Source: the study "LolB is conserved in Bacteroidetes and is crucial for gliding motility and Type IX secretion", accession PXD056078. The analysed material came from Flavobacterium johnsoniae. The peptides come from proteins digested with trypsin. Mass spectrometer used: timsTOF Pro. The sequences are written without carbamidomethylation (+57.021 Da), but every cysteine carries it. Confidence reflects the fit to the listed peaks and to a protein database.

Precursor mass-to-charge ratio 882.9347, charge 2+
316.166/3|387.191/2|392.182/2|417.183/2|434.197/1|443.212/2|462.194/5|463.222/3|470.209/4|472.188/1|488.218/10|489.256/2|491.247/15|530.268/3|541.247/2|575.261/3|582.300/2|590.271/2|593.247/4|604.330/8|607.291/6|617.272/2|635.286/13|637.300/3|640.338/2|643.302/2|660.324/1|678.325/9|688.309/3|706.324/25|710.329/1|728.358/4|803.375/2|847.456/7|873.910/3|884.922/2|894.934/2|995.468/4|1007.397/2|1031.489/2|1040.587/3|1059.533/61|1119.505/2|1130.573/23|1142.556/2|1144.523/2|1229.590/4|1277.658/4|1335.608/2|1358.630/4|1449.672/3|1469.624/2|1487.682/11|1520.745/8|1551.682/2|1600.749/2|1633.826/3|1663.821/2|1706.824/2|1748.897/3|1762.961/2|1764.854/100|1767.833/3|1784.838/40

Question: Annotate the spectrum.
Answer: y4 (491.247) | y5 +I (604.330) | y8 +SGV (847.456) | y10 +PD (1059.533) | y10^2 (530.268) | y11 +A (1130.573) | y12 +F (1277.658) | y14 +GD (1449.672) | y15 +A (1520.745) | y16 +L (1633.826) | b3 +MLA (316.166) | b5 +GD (488.218) | b6 +F (635.286) | b7 +A (706.324) | b8 +P (803.375) | y3-NH3 (387.191) | b5-H2O (470.209) | b6-H2O (617.272) | b7-H2O (688.309) | b16-H2O (1600.749) | a6 (607.291) | a7 (678.325) | p-H2O^2 (873.910) | p (1764.854)

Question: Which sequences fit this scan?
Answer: MLAGDFAPDSGVISQEK [99%]